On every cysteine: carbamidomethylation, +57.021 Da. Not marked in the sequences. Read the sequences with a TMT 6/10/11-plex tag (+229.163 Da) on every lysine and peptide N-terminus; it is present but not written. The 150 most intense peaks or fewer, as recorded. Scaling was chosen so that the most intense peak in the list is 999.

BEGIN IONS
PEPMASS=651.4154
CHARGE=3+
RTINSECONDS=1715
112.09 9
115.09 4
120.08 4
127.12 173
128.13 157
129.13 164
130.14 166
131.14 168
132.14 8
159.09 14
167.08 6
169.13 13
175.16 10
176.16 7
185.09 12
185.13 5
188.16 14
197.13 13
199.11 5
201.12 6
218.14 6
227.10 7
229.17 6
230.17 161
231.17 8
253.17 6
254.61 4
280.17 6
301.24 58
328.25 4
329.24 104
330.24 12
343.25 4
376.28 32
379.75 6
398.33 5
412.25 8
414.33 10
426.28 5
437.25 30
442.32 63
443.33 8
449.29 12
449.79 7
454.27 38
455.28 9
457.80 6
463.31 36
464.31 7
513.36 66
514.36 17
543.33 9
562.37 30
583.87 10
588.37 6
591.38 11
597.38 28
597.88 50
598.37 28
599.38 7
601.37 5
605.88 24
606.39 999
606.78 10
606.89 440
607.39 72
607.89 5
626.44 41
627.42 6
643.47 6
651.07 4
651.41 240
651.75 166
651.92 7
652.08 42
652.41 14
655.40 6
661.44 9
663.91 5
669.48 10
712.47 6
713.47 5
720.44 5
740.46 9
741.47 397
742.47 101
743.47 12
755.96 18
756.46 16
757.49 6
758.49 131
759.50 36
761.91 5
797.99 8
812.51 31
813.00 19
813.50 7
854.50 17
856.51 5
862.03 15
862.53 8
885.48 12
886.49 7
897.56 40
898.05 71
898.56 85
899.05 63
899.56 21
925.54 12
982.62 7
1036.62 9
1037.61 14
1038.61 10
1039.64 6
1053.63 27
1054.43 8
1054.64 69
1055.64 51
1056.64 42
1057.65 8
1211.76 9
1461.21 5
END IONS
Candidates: {"VLALDPSLRPVVSK": 0.99}
PTMs: only the fixed ones | Molecular formula: C84[13C]8H160N20[15N]2O23 | Calculated monoisotopic mass: 1951.2236 Da | Bond coverage: 12 of 13 | Order taken from the database: P6-S7
Fragment assignments: 376.28 y1, 463.31 y2, 562.37 y3, 661.44 y4, 758.49 y5, 379.75 y5(2+), 457.80 y6(2+), 1211.76 y9, 606.39 y9(2+), 720.44 y11(2+), 755.96 y12(2+), 812.51 y13(2+), 329.24 b1, 442.32 b2, 513.36 b3, 626.44 b4, 741.47 b5, 925.54 b7, 597.88 b9(2+), 449.29 y6-17(2+), 597.38 y9-18(2+), 301.24 a1, 414.33 a2, 897.56 a7, 651.41 prec(3+), 167.08 int. PS-18, 169.13 int. PV-28, 185.09 int. PS, 185.13 int. LA, 197.13 int. PV, 201.12 int. SL, 454.27 int. PSLR, 112.09 imm. R-17, 230.17 cleaved tag, 127.12 reporter, 128.13 reporter, 129.13 reporter, 130.14 reporter, 131.14 reporter, 132.14 reporter iso1, 231.17 cleaved tag iso1, 330.24 b1 iso1, 443.33 b2 iso1, 449.79 y6-17(2+) iso1, 455.28 int. PSLR iso1, 464.31 y2 iso1, 598.37 b9(2+) iso1, 606.89 y9(2+) iso1, 607.39 y9(2+) iso2, 607.89 y9(2+) iso3, 651.75 prec(3+) iso1, 652.08 prec(3+) iso2, 652.41 prec(3+) iso3, 742.47 b5 iso1, 743.47 b5 iso2, 756.46 y12(2+) iso1, 759.50 y5 iso1, 813.00 y13(2+) iso1, 813.50 y13(2+) iso2

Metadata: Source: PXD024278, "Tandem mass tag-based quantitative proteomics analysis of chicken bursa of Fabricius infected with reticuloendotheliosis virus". Species: Gallus gallus. Experimental condition: strain: specific-pathogen-free chicken; material: bursa of Fabricius; fraction: 8. Proteins were digested with trypsin. These are HCD spectra acquired on Q Exactive Plus.